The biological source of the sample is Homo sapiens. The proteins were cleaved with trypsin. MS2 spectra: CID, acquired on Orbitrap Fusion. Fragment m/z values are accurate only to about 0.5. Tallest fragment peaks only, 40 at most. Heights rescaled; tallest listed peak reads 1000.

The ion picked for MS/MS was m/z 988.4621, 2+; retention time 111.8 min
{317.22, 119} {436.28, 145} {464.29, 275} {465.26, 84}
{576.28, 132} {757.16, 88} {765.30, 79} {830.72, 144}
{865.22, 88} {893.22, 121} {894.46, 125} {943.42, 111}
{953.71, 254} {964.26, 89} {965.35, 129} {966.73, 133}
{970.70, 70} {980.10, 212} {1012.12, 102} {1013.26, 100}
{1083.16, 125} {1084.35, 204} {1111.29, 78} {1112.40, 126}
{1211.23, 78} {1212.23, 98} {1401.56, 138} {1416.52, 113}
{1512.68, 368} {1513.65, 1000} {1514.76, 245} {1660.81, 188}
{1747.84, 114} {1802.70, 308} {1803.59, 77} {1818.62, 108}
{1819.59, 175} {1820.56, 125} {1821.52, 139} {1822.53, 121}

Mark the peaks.
576.28 -> y5; 865.22 -> y7 +C[Carbamidomethyl]E; 1512.68 -> y13; 757.16 -> y13++; 830.72 -> y14++ +F; 317.22 -> b1 +[TMT6plex]-S; 464.29 -> b2 +F; 765.30 -> b5 +PGF; 436.28 -> a2; 465.26 -> b2 M+1

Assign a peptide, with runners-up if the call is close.
1. [TMT6plex]-SFPGFQAFC[Carbamidomethyl]ETQGDR, probability 0.99